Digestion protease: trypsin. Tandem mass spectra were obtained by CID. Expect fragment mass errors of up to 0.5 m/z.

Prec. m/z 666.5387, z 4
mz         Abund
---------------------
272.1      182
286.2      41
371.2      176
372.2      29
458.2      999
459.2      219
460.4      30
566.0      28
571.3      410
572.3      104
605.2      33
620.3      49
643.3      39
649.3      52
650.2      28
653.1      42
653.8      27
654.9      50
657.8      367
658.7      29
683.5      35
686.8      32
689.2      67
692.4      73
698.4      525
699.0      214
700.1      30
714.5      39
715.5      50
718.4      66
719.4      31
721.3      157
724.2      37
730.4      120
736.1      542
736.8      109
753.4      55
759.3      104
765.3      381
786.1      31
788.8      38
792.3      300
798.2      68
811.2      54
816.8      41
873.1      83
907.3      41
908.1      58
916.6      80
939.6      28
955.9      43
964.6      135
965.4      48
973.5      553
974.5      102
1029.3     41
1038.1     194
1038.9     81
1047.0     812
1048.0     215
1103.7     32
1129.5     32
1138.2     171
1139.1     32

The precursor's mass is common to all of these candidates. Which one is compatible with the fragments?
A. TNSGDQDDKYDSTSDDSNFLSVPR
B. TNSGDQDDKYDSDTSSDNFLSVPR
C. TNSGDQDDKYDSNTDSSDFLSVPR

A

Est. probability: 0.99
Marked peaks:
272.1 → y(2)
371.2 → y(3)
372.2 → y(3) isotope
458.2 → y(4)
459.2 → y(4) isotope
571.3 → y(5)
572.3 → y(5) isotope
620.3 → b(11)^2
714.5 → b(13)^2
718.4 → y(6)
719.4 → y(6) isotope
730.4 → y(19)^3
873.1 → b(16)^2
964.6 → b(18)-H2O^2 or y(17)-H2O^2
973.5 → y(17)^2 or b(18)^2
1038.1 → b(19)-H2O^2
1047.0 → b(19)^2
1103.7 → b(20)^2